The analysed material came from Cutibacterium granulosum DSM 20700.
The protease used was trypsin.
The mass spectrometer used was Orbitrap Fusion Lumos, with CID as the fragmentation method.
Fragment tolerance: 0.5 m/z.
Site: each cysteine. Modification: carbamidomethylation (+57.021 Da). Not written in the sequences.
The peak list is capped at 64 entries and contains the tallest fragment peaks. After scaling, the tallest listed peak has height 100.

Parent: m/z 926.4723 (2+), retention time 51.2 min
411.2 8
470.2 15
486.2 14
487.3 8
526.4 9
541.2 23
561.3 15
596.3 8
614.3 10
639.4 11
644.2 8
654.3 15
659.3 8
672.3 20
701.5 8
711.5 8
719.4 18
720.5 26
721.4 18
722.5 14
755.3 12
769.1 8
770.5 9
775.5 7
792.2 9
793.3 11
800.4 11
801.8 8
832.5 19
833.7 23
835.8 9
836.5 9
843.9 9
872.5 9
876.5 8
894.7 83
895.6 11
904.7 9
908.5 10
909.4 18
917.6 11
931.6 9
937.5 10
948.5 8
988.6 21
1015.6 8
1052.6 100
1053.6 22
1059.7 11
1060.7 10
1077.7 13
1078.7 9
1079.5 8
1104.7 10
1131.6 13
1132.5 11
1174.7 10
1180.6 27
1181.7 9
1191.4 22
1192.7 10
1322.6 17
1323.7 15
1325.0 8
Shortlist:
#1 SVEGDALKPYM[Oxidation]WAQLK: 0.85
Chemical formula: C84H130N20O25S | Calculated mass: 1850.9237 Da | Mass error: +3.4 ppm | Intensity explained: 33% | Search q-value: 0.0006 | Protein's organism: Cutibacterium granulosum | Neutral mass: 1850.930 Da
Ions assigned: 470.2 (b5-H2O); 541.2 (b6-H2O); 644.2 (a7); 654.3 (b7-H2O); 672.3 (b7); 769.1 (y13++); 775.5 (y6-NH3); 800.4 (b8); 833.7 (y14++); 917.6 (parent-H2O++); 937.5 (y7-H2O); 1052.6 (y8); 1053.6 (y8 13C); 1180.6 (y9); 1181.7 (y9 13C)